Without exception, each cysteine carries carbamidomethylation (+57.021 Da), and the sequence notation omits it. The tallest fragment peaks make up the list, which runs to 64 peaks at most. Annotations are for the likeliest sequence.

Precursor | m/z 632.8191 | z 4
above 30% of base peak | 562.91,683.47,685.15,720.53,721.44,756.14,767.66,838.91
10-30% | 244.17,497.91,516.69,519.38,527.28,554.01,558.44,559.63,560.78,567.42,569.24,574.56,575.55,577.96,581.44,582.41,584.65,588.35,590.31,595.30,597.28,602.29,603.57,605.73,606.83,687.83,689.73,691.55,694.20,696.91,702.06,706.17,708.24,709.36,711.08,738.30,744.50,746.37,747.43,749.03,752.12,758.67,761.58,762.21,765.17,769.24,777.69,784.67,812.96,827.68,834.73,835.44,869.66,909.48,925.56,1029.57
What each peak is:
ion	m/z
y2	244.17
y5	558.44
y6	721.44
y8	909.48
y14 2+	749.03
y21 3+	767.66
b8	869.66
b10 2+	590.31
b13 2+	711.08
b14 2+	746.37
b16 2+	838.91
b19 2+	1029.57
y7-NH3	835.44
Candidates:
- NLDLKGDLYM(+15.99)AGLAQGMYSNLPK | 80%
- NLDLKGDLYMAGLAQGM(+15.99)YSNLPK | 20%
These differ only in where the modification sits.

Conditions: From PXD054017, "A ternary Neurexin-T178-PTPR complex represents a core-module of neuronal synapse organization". Species in the dataset: Mus musculus and Rattus norvegicus. Sample conditions: material: brain membrane fraction; treatment: affinity purification with anti-NRX3; method: Orbitrap Elite, CID top10. The protease here was trypsin. Fragment masses are of low resolution, good to about 0.5 m/z.